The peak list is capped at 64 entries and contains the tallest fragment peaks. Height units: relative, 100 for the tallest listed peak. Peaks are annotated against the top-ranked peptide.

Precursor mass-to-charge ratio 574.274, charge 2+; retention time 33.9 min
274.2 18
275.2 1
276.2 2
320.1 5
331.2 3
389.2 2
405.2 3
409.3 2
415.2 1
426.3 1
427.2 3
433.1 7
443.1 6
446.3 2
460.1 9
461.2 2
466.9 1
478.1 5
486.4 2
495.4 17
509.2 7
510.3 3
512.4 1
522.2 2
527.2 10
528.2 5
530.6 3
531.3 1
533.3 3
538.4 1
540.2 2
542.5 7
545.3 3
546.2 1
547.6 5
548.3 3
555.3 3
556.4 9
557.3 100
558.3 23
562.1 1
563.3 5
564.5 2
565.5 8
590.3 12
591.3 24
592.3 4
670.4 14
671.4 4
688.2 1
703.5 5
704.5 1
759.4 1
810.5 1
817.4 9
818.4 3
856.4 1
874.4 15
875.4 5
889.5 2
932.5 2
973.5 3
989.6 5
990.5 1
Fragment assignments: y2 +VR at 274.2 | y3 +D at 389.2 | y5 +PA at 557.3 | y6 +I at 670.4 | y7 +M(+15.99) at 817.4 | y7²⁺ at 409.3 | y8 +D at 932.5 | y9 +G at 989.6 | y9²⁺ at 495.4 | b4 at 331.2 | b5 +M(+15.99) at 478.1 | b6 +I at 591.3 | b8 +PA at 759.4 | b9 +D at 874.4 | b10 +V at 973.5 | y5-NH3 at 540.2 | a6 at 563.3 | b5-H2O or y4 at 460.1 | y5 M+1 at 558.3 | b6 M+1 at 592.3 | y6 M+1 at 671.4 | y7 M+1 at 818.4 | b9 M+1 at 875.4 | y9 M+1 at 990.5
Putative peptide: SAGDM(+15.99)IPADVR
Certainty: 99%
Modifications: oxidation on M5; Monoisotopic mass: 1146.5339 Da; Share of listed intensity explained: 67%; Cleavages seen: 8 of 10; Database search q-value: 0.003; Precursor neutral mass: 1146.533 Da; Specificity: one end was not made by the enzyme; Order not shown by the fragments: S1-A2, P7-A8

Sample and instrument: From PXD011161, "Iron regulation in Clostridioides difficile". The sample was prepared from Clostridioides difficile 050-P50-2011. The sample: material: cells (cytoplasmic proteome); genotype: wild type; treatment: high iron; dose: 15 µM iron; time: exponential growth phase; medium: Clostridium difficile minimal medium (CDMM). The proteins underwent trypsin digestion. MS/MS on LTQ Orbitrap Elite, fragmentation by CID. Fragment masses are of low resolution, good to about 0.5 m/z.